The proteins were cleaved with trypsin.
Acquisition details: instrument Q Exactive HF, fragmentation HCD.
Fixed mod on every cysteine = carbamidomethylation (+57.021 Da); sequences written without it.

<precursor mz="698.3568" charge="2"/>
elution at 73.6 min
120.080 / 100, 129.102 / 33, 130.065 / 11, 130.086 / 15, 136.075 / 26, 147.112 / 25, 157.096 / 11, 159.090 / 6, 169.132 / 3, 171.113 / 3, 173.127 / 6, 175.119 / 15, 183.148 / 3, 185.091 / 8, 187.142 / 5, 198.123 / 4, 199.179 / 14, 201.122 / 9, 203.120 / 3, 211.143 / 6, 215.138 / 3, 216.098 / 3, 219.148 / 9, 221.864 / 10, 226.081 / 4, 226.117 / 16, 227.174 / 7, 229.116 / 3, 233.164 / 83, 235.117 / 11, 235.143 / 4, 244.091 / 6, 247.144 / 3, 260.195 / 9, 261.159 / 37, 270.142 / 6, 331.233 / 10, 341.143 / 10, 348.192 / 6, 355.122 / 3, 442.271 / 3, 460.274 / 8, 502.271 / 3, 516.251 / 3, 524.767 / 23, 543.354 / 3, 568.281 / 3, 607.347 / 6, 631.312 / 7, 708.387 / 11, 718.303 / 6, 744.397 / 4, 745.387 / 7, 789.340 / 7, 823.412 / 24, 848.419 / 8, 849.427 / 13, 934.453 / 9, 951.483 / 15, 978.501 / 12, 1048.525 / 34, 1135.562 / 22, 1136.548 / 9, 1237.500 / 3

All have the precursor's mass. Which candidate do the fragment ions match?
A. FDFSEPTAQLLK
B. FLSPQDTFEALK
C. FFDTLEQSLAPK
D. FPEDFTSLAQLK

B = FLSPQDTFEALK.

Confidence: 0.99
Fragment assignments: imm. F = 120.08, y1-H2O = 129.10, y1-NH3 = 130.09, y1 = 147.11, int. SP-CO = 157.10, int. LS-CO = 173.13, int. SP = 185.09, int. PQ-CO = 198.12, int. LS = 201.12, int. QD-CO = 216.10, int. PQ = 226.12, a2 = 233.16, int. QD = 244.09, y2 = 260.20, b2 = 261.16, y3 = 331.23, int. PQD = 341.14, b3 = 348.19, y4-H2O = 442.27, y4 = 460.27, y9-NH3(2+) = 516.25, y9(2+) = 524.77, y10(2+) = 568.28, y5 = 607.35, y6 = 708.39, int. PQDTFE = 718.30, y7 = 823.41, y8-NH3 = 934.45, y8 = 951.48, y9 = 1048.53, y10 = 1135.56